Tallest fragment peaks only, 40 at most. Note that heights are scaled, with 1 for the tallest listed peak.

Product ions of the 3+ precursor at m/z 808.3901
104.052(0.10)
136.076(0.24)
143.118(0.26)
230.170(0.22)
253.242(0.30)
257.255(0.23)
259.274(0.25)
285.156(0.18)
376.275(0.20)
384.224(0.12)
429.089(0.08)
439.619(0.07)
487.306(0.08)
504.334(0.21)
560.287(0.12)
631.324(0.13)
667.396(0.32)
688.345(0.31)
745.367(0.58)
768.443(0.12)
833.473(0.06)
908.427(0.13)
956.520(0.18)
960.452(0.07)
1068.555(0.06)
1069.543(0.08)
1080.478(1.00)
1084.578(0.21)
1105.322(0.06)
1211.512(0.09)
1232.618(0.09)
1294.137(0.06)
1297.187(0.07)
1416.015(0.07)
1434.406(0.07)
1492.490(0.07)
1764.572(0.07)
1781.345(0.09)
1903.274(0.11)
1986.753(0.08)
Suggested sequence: [+229.1629]-DQSAGGYGDMQGASTTYQK[+229.1629]
ID confidence: very high
Mass error: +0.3 ppm
Bonds covered: 13 of 18
Source protein: Cortactin (MGAL_10B060792, A0A8B6BP95)
Protein positions: 490-508
Protein's organism: Mytilus galloprovincialis
Order not fixed by the main ion series: D1-S3, G8-D9, G12-A13, S14-T15
Ion assignments:
104.052(0.10) "immonium M"
136.076(0.24) "immonium Y"
143.118(0.26) "?"
230.170(0.22) "cleaved tag"
253.242(0.30) "?"
257.255(0.23) "?"
259.274(0.25) "?"
285.156(0.18) "?"
376.275(0.20) "y1"
384.224(0.12) "?"
429.089(0.08) "?"
439.619(0.07) "?"
487.306(0.08) "y2-NH3"
504.334(0.21) "y2"
560.287(0.12) "b3"
631.324(0.13) "b4"
667.396(0.32) "y3"
688.345(0.31) "b5"
745.367(0.58) "b6"
768.443(0.12) "y4"
833.473(0.06) "?"
908.427(0.13) "b7"
956.520(0.18) "y6"
960.452(0.07) "?"
1068.555(0.06) "?"
1069.543(0.08) "?"
1080.478(1.00) "b9"
1084.578(0.21) "y8"
1105.322(0.06) "?"
1211.512(0.09) "b10"
1232.618(0.09) "?"
1294.137(0.06) "?"
1297.187(0.07) "?"
1416.015(0.07) "?"
1434.406(0.07) "?"
1492.490(0.07) "?"
1764.572(0.07) "?"
1781.345(0.09) "?"
1903.274(0.11) "?"
1986.753(0.08) "?"

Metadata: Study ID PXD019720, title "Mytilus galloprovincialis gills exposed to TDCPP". Source species: Mytilus galloprovincialis. Conditions of this sample: run type: fraction series; material: gills; mixed conditions: control, solvent control (acetone) and TDCPP 10 µg/L at 7 and 28 days; extract: high pH reversed-phase peptide fraction; fraction: fraction 3. Protease: trypsin. Instrument of acquisition: LTQ Orbitrap Elite.